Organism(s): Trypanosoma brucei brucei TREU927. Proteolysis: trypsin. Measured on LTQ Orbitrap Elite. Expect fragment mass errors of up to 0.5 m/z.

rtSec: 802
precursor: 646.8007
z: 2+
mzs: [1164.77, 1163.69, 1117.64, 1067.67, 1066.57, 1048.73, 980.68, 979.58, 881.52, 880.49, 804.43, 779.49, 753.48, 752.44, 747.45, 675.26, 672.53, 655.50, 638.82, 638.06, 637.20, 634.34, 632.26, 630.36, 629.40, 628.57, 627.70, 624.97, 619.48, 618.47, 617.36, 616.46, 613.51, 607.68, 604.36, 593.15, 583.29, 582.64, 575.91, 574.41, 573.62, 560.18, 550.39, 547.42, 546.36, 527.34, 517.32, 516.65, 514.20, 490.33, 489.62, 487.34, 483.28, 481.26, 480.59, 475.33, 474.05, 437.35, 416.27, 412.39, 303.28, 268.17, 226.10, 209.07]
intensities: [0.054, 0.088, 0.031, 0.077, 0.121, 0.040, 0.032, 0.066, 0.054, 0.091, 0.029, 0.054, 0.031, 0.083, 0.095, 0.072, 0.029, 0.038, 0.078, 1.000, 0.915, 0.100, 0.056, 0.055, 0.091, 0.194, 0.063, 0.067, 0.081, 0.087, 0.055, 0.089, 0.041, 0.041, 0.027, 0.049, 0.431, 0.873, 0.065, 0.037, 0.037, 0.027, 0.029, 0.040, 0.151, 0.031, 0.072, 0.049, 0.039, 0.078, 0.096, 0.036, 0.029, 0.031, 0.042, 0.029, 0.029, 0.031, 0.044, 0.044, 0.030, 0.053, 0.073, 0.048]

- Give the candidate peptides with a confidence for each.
  [Gln->pyro-Glu]-QRYDEERWK, 0.85

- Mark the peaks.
  618.47: y4, 747.45: y5, 268.17: b2, 546.36: b4, 804.43: b6, 1163.69: y8-H2O, 582.64: y8-H2O 2+, 638.06: precursor-H2O 2+, 547.42: b4 isotope, 1164.77: y8-H2O isotope

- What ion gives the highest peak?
  The ion precursor-H2O 2+ gives the peak at m/z 638.06; it corresponds to the whole peptide after loss of water.

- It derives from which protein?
  Ribosomal protein L9 domain-containing protein (Tb05.6E7.50, Q57UC5), residues 192 to 200.

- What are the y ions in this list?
  y4 and y5.